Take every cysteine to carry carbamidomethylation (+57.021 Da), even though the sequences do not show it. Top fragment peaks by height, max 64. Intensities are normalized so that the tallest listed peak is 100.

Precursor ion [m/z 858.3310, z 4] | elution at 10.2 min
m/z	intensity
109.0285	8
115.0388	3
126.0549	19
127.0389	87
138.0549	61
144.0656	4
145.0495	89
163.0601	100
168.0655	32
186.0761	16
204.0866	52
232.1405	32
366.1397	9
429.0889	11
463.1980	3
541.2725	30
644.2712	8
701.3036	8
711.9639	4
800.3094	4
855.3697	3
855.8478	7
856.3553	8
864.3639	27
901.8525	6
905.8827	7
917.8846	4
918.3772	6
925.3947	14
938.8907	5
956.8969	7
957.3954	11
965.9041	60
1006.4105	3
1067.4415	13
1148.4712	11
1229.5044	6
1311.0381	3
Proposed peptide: KPCN[Glycan:HexNAc2Hex8]TSDSHCPPDGR
Assignment confidence: fairly high
Formula: C131H212N26O76S2 | Bond coverage: 5 of 14 | Observed mass: 3429.295 Da | Order not shown by the fragments: P2-D7, S8-H9, P11-D13, G14-R15
Ions assigned: 138.0549 HexNAc fragment oxonium | 965.9041 Y1++ | 204.0866 HexNAc oxonium | 232.1405 y2 | 168.0655 HexNAc-2H2O oxonium | 541.2725 y5 | 864.3639 Y0++ | 186.0761 HexNAc-H2O oxonium | 925.3947 y8 | 1067.4415 Y2++ | 1148.4712 Y3++ | 366.1397 HexHexNAc oxonium | 701.3036 y6 | 644.2712 Y1+++ | 1229.5044 Y4++ | 144.0656 HexNAc fragment oxonium | 800.3094 y14++ | 711.9639 Y2+++ | 463.1980 y8++

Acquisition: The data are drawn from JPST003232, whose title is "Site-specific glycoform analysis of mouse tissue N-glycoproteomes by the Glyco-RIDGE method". The sample was taken from Mus musculus. The sample: material: liver. Protease: trypsin. Analysis was carried out on LTQ Orbitrap Velos.